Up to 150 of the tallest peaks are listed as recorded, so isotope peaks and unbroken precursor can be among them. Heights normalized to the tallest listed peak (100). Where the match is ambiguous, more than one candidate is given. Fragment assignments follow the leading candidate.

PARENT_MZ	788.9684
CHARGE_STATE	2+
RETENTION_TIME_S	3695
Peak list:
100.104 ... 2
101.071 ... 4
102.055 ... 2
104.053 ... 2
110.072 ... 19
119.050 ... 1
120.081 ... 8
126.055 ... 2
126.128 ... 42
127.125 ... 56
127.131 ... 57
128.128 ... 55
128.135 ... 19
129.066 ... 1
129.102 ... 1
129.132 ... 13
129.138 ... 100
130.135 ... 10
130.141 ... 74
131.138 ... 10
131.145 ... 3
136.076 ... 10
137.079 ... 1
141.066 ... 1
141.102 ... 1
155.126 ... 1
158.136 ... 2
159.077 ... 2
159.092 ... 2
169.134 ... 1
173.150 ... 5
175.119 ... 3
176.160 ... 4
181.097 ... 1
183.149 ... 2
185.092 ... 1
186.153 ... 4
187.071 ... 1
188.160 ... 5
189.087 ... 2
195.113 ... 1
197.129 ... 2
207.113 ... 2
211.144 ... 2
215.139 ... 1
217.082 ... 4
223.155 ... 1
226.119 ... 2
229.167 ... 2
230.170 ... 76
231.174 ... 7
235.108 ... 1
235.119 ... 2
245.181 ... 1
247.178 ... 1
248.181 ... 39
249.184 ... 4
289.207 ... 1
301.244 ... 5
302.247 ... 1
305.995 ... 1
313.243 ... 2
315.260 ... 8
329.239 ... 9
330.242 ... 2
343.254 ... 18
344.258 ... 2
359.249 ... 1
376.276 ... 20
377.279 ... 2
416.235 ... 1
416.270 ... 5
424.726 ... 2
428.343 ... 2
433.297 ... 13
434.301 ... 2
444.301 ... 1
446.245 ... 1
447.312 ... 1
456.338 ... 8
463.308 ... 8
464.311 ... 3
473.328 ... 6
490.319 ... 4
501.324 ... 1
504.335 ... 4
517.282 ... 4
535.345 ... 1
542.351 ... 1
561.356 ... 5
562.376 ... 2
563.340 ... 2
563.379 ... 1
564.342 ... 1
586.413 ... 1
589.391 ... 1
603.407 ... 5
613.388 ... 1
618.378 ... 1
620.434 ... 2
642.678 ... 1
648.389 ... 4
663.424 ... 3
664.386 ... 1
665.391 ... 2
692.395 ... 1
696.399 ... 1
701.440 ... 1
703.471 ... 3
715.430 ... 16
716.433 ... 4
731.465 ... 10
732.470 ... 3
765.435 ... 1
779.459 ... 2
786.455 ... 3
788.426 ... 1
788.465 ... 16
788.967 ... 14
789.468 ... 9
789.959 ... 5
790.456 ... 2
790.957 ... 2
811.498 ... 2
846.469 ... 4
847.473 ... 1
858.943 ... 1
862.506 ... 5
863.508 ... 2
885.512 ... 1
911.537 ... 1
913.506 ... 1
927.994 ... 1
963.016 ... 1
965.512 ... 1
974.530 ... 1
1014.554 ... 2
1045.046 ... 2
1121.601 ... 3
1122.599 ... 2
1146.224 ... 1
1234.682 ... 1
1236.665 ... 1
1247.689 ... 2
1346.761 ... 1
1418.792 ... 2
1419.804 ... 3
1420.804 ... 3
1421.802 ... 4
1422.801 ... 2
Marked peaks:
ion	m/z
y1	376.276
y2	490.319
y3	618.378
y4	715.430
y5	846.469
y6	974.530
y7	1121.601
y8	1234.682
b1	343.254
b2	456.338
b3	603.407
b4	731.465
b5	862.506
y1-NH3	359.249
a1	315.260
a2	428.343
a4	703.471
p^2	788.967
immonium Q	101.071
immonium M	104.053
immonium F	120.081
tag ion	230.170
reporter ion	126.128
reporter ion	127.125
reporter ion	127.131
reporter ion	128.128
reporter ion	128.135
reporter ion	129.132
reporter ion	129.138
reporter ion	130.135
reporter ion	130.141
reporter ion	131.138
reporter ion	131.145
tag ion+i	231.174
b1+i	344.258
y1+i	377.279
y4+i	716.433
b4+i	732.470
p^2+i	789.468
y5+i	847.473
b5+i	863.508
y7+i	1122.599
Sequence: [TMT6plex]-LIFQMPQNK[TMT6plex]
Confidence: very strong
Not ruled out: none close
Modifications: a TMT 6/10/11-plex tag on the N-terminus and a TMT 6/10/11-plex tag on K9
Formula: C67[13C]8H123N15[15N]2O17S
Backbone bonds with an ion: 8 of 8
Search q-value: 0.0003

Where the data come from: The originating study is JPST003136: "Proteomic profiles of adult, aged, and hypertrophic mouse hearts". Sample from Mus musculus. The study examines how protein isoform usage in the mouse heart changes with age and with isoproterenol-induced pathological hypertrophy, compared with the fetal gene program. Adult and aged mice of both sexes received saline or isoproterenol by osmotic pump for 7 or 14 days. Left ventricle proteomes were multiplexed with TMT 10-plex. Sample details: strain: C57BL/6J; material: heart left ventricle. Digestion was done with trypsin. Instrument used: Q Exactive. Fragmentation used: HCD.